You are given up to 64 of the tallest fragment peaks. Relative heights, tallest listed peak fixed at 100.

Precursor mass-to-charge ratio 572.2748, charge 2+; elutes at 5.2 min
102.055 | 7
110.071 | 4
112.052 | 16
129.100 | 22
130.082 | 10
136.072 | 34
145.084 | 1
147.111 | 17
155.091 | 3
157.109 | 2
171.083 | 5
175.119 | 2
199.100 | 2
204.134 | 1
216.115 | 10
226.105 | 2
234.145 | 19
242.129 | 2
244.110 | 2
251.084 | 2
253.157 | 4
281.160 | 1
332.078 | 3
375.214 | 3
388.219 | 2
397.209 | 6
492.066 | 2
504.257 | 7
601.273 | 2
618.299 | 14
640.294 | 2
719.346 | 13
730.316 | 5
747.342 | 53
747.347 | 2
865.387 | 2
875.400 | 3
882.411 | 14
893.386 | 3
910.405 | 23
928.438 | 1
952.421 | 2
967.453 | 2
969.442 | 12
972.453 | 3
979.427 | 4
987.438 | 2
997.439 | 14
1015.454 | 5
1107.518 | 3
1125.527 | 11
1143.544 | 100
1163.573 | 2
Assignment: RFAENEYSK, 99%
Calculated monoisotopic mass: 1142.5356 Da
Precursor error: -0.5 ppm
Intensity explained: 66%
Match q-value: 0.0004
Peptide ends: one end was not made by the enzyme
Residues whose order the peaks leave open: F2-A3
Marked peaks:
- 147.111: y1
- 234.145: y2
- 397.209: y3
- 640.294: y5
- 987.438: y8
- 375.214: b3
- 504.257: b4
- 618.299: b5
- 747.342: b6
- 910.405: b7
- 997.439: b8
- 601.273: b5-NH3
- 730.316: b6-NH3
- 893.386: b7-NH3
- 979.427: b8-H2O
- 719.346: a6
- 882.411: a7
- 969.442: a8
- 1143.544: precursor
- 102.055: immonium E

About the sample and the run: Protein digestion was performed with trypsin.